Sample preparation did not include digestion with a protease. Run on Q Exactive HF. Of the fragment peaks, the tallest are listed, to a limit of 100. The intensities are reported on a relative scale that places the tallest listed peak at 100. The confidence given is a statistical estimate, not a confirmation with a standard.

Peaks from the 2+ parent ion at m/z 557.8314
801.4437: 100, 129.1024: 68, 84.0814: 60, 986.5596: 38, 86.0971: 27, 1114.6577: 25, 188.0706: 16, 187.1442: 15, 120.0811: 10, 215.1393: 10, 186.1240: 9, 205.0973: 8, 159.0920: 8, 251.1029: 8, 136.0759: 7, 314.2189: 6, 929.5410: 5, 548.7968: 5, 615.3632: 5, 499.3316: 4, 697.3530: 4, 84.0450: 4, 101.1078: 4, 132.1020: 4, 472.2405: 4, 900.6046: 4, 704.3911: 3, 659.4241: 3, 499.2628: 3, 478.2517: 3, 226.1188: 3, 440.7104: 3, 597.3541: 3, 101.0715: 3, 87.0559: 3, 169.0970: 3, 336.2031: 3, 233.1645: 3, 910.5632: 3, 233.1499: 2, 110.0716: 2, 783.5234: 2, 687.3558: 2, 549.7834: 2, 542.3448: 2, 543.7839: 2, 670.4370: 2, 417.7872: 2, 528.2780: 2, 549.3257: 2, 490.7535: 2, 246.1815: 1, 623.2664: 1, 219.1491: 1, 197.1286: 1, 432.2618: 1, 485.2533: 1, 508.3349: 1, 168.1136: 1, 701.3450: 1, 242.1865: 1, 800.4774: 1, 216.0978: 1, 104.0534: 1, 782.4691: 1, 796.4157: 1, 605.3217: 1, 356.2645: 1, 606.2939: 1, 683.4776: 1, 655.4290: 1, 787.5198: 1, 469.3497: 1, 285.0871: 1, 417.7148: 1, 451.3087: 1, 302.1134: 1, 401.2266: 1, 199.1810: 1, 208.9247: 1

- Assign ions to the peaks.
  84.08 = immonium K-NH3; 86.10 = immonium L/I; 101.11 = a1; 104.05 = immonium M; 159.09 = immonium W; 168.11 = b2-H2O; 169.10 = b2-NH3; 186.12 = b2; 197.13 = int(PV); 205.10 = y1; 314.22 = b3; 401.23 = y6++; 597.35 = int(PVRIM); 605.32 = y4; 704.39 = y5; 801.44 = y6; 910.56 = b8; 929.54 = y7; 986.56 = y8; 1114.66 = parent

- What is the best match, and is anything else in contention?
  KGKPVRIMW 99%

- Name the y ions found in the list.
  y1, y4, y5, y6, y7 and y8.